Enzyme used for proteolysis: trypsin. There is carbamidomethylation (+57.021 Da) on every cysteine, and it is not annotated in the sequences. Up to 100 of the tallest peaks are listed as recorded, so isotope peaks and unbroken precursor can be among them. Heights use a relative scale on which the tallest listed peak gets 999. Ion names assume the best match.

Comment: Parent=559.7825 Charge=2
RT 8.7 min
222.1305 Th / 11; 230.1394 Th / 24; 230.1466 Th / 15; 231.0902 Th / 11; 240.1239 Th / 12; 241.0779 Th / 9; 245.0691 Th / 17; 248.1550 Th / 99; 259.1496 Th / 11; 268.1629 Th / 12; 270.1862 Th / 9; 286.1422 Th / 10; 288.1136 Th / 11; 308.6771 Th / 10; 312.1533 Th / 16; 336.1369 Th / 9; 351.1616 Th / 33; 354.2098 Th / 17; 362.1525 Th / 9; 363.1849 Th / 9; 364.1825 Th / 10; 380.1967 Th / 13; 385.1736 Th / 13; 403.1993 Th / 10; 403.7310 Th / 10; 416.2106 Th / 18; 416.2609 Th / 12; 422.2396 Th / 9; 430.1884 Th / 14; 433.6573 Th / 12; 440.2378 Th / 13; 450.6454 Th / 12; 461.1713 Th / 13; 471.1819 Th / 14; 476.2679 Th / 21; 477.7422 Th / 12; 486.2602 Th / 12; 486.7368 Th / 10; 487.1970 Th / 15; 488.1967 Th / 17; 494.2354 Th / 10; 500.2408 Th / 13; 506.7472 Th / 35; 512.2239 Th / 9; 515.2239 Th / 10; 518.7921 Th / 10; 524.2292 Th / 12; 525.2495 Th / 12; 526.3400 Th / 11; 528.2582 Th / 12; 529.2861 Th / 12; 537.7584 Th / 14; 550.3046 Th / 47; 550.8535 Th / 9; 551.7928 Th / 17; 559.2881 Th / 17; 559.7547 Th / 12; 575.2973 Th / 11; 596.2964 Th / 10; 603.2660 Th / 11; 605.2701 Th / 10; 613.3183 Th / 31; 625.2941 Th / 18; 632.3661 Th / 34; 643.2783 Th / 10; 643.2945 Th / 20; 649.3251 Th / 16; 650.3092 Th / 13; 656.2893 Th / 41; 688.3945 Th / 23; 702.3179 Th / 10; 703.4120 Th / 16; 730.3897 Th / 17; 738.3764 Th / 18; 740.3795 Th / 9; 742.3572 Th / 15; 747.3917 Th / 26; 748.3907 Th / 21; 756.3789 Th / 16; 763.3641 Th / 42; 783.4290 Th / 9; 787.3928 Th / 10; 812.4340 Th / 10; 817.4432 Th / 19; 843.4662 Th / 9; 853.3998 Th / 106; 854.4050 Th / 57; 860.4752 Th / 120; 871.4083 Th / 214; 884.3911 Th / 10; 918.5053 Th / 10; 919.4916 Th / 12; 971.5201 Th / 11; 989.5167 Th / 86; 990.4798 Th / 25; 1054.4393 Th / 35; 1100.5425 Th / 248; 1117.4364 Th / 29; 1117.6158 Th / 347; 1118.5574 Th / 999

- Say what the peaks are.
  230.1466	y(2)-H2O
241.0779	b(2)-H2O
248.1550	y(2)
363.1849	y(3)
476.2679	y(4)
486.2602	y(8)-H2O++
486.7368	b(8)++
487.1970	b(4)
500.2408	internal DRID
625.2941	b(5)-H2O
632.3661	y(5)
643.2945	b(5)
738.3764	b(6)-H2O
747.3917	y(6)
748.3907	y(6) isotope
756.3789	b(6)
853.3998	b(7)-H2O
854.4050	b(7)-H2O isotope
860.4752	y(7)
871.4083	b(7)
989.5167	y(8)
1118.5574	parent

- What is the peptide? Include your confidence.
  EELDRIDTK
Match probability: 0.99

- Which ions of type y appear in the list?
  y2, y3, y4, y5, y6, y7 and y8.